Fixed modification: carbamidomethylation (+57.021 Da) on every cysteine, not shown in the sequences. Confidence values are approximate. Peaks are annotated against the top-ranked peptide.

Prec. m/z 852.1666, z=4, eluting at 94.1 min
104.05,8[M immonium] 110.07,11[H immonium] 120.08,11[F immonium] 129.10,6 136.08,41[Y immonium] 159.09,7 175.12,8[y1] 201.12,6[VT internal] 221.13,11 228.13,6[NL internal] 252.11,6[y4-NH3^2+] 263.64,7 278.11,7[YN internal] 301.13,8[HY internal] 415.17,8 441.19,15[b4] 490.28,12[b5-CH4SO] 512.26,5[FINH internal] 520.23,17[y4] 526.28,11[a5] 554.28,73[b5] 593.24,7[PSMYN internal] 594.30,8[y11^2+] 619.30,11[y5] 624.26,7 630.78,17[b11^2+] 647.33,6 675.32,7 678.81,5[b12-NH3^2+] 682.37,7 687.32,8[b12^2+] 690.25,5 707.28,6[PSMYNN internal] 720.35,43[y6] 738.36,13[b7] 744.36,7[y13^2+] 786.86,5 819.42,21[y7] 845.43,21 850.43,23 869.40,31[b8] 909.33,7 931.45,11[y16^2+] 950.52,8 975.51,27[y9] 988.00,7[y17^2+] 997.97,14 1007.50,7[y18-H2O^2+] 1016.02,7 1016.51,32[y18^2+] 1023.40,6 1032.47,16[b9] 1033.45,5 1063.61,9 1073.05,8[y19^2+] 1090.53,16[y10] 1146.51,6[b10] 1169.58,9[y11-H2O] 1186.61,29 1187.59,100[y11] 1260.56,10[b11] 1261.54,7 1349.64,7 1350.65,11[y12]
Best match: HGM(+15.99)VIPSMYNNLGLFINHYPN(+0.98)GVVTVNCAR picked at isotope +1
P(correct): 90%
Runners-up: n/a
Monoisotopic mass: 3403.6264 Da; Matched intensity: 76%; Cleavages seen: 20 of 29; Protein: Periostin (Postn, Q62009); Species: Mus musculus; Neutral mass: 3404.637 Da (M+1 peak); Order not fixed by the main ion series: H1-V4, P6-S7, F15-N17, G22-V23, N27-A29

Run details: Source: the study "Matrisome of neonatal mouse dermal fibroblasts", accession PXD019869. The sample material stems from Mus musculus. Sample details: material: extracellular matrix deposited by neonatal dermal fibroblasts; genotype: wild type; extract: decellularized matrix, urea solubilized, deglycosylated, Lys-C/trypsin digest. enzyme=trypsin. Spectra from LTQ Orbitrap Velos.